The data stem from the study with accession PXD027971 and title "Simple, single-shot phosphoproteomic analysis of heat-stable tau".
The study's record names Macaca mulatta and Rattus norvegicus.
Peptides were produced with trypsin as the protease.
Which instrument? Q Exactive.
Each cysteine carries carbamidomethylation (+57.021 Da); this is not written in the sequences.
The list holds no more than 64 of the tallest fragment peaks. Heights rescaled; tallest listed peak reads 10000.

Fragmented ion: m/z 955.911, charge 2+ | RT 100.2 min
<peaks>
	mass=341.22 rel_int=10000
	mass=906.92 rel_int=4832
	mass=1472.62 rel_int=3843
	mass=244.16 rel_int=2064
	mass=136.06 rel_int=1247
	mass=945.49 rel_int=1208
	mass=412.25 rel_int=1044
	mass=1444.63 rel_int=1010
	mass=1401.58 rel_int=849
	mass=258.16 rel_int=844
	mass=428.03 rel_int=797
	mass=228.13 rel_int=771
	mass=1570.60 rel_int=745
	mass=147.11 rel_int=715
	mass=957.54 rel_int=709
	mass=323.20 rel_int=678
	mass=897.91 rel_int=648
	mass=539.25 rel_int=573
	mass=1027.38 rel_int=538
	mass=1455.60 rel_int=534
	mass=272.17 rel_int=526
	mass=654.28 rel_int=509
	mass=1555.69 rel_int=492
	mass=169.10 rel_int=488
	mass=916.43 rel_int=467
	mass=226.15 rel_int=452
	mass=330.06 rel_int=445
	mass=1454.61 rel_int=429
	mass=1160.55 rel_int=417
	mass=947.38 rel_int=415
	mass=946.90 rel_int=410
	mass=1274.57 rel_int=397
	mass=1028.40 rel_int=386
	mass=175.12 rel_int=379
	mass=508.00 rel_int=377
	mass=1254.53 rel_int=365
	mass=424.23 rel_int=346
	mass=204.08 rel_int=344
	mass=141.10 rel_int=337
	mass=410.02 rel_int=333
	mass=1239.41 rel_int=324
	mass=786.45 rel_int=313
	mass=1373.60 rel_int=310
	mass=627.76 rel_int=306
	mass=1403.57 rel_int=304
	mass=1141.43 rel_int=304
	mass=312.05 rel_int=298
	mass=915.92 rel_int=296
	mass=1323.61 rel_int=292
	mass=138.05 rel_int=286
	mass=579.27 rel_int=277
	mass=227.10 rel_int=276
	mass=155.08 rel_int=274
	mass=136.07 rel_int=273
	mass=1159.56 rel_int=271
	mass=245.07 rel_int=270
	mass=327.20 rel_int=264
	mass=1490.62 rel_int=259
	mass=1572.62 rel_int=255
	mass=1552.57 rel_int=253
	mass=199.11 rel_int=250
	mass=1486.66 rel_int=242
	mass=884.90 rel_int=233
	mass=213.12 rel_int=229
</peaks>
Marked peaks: y1 +K 147.11 | y2 +P 244.16 | y3 +P 341.22 | y4 +A 412.25 | y7 +NLF 786.45 | y10 +EED 1159.56 | y11 +D 1274.57 | b2 +RT 258.16 | b10 1239.41 | b13 +LFA 1570.60 | y2-18 226.15 | y3-18 323.20 | y14-98 1555.69 | b4-98 424.23 | b5-98 539.25 | b6-98 654.28 | b10-98 1141.43 | b11-98(2+) 627.76 | b12-98 1401.58 | b13-98 1472.62 | b13-18 1552.57 | prec-98(2+) 906.92 | prec-18(2+) 946.90 | internal-AP-28 141.10 | internal-AP 169.10 | internal-TP 199.11 | internal-NL 228.13 | internal-DE 245.07
Leading candidate: RTPS(+79.97)DDEEDNLFAPPK (prob. 0.95)
Modifications: phosphorylation on S4; Calculated monoisotopic mass: 1909.8095 Da; Bond coverage: 9 of 15; Measured neutral mass: 1909.807 Da